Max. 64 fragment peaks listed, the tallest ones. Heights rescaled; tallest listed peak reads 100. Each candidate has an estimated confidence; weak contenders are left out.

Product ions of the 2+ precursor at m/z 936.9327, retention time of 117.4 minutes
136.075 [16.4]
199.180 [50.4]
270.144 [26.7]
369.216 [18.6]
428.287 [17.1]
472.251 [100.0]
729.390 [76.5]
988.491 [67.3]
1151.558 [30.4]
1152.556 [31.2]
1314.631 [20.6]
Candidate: ILGDC(+57.02)YYC(+57.02)VSGLPEAR
ID confidence: probable
Molecular formula: C81H125N21O26S2 | Calculated mass: 1871.8546 Da | Cleavages seen: 5 of 15 | Stretches of unproven order: I1-C5, C8-V9, S10-L12, P13-R16
Peak assignments: 472.251 (y4), 729.390 (y7), 988.491 (y9), 1151.558 (y10), 1314.631 (y11), 199.180 (a2), 136.075 (imm(Y)), 1152.556 (y10 iso1)

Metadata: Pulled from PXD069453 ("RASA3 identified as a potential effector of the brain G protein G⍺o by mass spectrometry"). Origin (species): Mus musculus. Sample details: material: whole brain lysate immunoprecipitate; treatment: anti-Gαo IP, GTPγS; dose: 100 µM nucleotide; extract: gel plug in-gel tryptic digest. enzyme=trypsin. Instrument for these spectra: Q Exactive Plus.